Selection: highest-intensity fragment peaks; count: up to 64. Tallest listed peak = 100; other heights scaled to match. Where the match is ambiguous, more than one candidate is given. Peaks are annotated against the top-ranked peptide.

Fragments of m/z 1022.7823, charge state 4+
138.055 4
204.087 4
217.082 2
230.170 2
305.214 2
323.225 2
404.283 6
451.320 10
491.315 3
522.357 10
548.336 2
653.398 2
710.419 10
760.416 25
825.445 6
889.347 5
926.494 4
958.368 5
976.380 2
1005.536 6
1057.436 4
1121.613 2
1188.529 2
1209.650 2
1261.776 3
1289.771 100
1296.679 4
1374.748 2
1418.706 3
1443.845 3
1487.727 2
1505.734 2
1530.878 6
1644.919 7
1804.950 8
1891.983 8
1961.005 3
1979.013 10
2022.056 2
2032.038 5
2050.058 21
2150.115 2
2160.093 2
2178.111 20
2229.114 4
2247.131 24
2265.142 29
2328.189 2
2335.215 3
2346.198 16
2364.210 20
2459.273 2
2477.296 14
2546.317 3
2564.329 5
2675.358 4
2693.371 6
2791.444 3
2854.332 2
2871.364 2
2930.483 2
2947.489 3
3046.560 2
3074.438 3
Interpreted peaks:
- y1+ +K(tmtpro), 451.32
- y2+ +A, 522.36
- y3+ +M, 653.40
- y4+ +G, 710.42
- y5+ +N(deam), 825.45
- y6+ +T, 926.49
- y9+ +SVP, 1209.65
- y10+ +S, 1296.68
- b1+ +(tmtpro)-V, 404.28
- b2+ +S, 491.32
- b3+ +G, 548.34
- b5+ +PD, 760.42
- b7+ +PK(tmtpro), 1289.77
- b9+ +PG, 1443.85
- b10+ +S, 1530.88
- b11+ +N, 1644.92
- b12+ +C(cam), 1804.95
- b13+ +S, 1891.98
- b14+ +S, 1979.01
- b15+ +A, 2050.06
- b16+ +Q, 2178.11
- b17+ +S, 2265.14
- b18+ +V, 2364.21
- b19+ +L, 2477.30
- b20+ +S, 2564.33
- b21+ +E, 2693.37
- y7-H2O+, 1005.54
- b14-H2O+, 1961.01
- b15-H2O+, 2032.04
- b16-H2O+, 2160.09
- b17-H2O+, 2247.13
- b18-H2O+, 2346.20
- b19-H2O+, 2459.27
- b20-H2O+, 2546.32
- b21-H2O+, 2675.36
- a7+, 1261.78
- a15+, 2022.06
- a16+, 2150.12
- int(SE), 217.08
- cleaved tag, 305.21
Candidate peptides:
* (tmtpro)-VSGPDPK(tmtpro)PGSNC(cam)SSAQSVLSEVSSVPTN(deam)GMAK(tmtpro) 99%
Calculated monoisotopic mass: 4087.1023 Da; Mass error: -0.6 ppm; Explained intensity: 86%; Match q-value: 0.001; Protein's organism: Rattus norvegicus; Precursor neutral mass: 4087.100 Da

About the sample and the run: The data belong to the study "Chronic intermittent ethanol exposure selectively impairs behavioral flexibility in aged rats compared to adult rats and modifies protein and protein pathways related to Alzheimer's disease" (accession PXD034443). Sample: Rattus norvegicus. Sample details: material: hippocampus; time: aged (70 weeks old at start); tmt mix: ethanol gavage and water gavage rats; fraction: 3. The digesting enzyme was trypsin. Spectra from Q Exactive HF.